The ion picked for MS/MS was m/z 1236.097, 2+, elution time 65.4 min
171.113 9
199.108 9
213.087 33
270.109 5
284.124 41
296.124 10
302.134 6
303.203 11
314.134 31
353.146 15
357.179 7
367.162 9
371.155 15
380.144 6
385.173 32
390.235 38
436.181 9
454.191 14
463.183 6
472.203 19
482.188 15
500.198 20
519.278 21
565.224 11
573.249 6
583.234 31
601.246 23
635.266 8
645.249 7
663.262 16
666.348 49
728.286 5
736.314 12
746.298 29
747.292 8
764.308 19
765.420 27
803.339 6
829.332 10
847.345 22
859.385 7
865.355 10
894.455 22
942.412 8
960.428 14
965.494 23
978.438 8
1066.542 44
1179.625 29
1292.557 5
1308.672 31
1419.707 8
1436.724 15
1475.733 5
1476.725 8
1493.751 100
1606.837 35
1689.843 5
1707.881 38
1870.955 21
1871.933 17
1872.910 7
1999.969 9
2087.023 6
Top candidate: TPDASEYTLGQEITAEVFESGVK (near certain, 99%)
Formula: C108H167N25O41
Cleavages seen: 19 of 22
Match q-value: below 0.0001
Observed mass: 2470.179 Da
Order not fixed by the main ion series: T1-P2, G21-K23
What each peak is: 1493.751 y14, 666.348 y6, 1066.542 y10, 284.124 int PDA, 390.235 y4, 1707.881 y16, 1606.837 y15, 213.087 int PD, 385.173 b4, 1308.672 y12, 314.134 b3, 583.234 b6-H2O, 1179.625 y11, 746.298 b7-H2O, 765.420 y7, 965.494 y9, 601.246 b6, 847.345 b8-H2O, 894.455 y8, 1870.955 y17, 519.278 y5, 500.198 int PDASE, 764.308 b7, 472.203 b5, 663.262 int PDASEY, 1436.724 y13, 371.155 int PDAS, 454.191 b5-H2O, 960.428 b9-H2O, 736.314 a7, 303.203 y3, 865.355 b8, 296.124 b3-H2O, 1999.969 y18, 199.108 b2, 171.113 a2, 367.162 b4-H2O, 978.438 b9, 1419.707 y13-NH3, 1476.725 y14-NH3, 357.179 a4, 2087.023 y19, 380.144 int SEY, 573.249 a6, 302.134 int TAE, 1292.557 b12, 1475.733 y14-H2O

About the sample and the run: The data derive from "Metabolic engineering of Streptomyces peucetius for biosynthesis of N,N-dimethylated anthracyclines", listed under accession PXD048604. Organism: Streptomyces peucetius subsp. caesius. Proteolysis was carried out with trypsin. The peptide ions were fragmented by HCD; the mass spectrometer was Q Exactive HF.